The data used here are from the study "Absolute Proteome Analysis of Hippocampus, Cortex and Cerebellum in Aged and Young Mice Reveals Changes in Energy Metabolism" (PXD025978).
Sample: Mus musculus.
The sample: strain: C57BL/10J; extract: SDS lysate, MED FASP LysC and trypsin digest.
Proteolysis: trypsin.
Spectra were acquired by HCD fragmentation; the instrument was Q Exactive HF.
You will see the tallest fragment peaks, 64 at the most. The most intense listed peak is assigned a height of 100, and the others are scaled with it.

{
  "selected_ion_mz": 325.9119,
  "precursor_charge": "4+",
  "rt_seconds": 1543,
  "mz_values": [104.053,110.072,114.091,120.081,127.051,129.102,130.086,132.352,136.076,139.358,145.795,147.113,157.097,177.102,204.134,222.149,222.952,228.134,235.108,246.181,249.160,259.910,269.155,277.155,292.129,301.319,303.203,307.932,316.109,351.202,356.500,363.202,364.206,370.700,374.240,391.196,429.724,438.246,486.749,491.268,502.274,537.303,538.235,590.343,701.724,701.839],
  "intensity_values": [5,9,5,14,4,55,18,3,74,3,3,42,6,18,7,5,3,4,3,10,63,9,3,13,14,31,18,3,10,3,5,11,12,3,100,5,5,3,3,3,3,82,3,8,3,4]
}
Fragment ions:
m/z 147.113: y1
m/z 204.134: y2
m/z 491.268: y4
m/z 590.343: y5
m/z 364.206: y6^2+
m/z 429.724: y7^2+
m/z 486.749: y8^2+
m/z 157.097: b2
m/z 130.086: y1-17
m/z 129.102: a2
m/z 104.053: immonium M
m/z 110.072: immonium H
Match: GVDGNMHVRMGK
Conf.: confident
Elemental formula: C52H89N19O16S2; Protein match: Kinesin-like protein KIF3A (Kif3a, P28741); Order not shown by the fragments: G1-V2, D3-G4, R9-M10